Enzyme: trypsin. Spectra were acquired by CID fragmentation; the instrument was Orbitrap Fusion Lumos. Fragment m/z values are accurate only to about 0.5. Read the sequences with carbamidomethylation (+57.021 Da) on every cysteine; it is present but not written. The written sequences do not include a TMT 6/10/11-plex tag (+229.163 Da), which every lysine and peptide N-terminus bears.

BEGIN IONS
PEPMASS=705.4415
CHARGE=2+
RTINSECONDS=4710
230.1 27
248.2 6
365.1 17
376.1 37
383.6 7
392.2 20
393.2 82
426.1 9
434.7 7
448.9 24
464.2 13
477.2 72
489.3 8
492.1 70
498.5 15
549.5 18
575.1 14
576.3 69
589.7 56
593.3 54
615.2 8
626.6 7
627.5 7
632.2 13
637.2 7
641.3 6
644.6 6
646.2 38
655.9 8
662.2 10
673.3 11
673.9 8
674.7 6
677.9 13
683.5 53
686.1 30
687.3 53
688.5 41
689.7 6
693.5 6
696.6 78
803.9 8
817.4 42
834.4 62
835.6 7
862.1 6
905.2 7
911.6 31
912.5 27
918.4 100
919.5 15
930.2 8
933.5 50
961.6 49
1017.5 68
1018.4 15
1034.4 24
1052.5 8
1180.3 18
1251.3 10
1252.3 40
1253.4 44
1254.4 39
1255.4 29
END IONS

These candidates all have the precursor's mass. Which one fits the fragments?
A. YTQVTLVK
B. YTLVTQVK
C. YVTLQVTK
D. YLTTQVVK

C. b and y ions matched: 5 for A, 5 for B, 12 for C and 5 for D.

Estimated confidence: very strong
Annotation: 365.1 a1, 376.1 y1, 393.2 b1, 464.2 a2, 477.2 y2, 492.1 b2, 575.1 b3-H2O, 576.3 y3, 593.3 b3, 696.6 p-H2O++, 817.4 y5, 834.4 b5, 835.6 b5 iso1, 918.4 y6, 919.5 y6 iso1, 933.5 b6, 1017.5 y7, 1018.4 y7 iso1, 1034.4 b7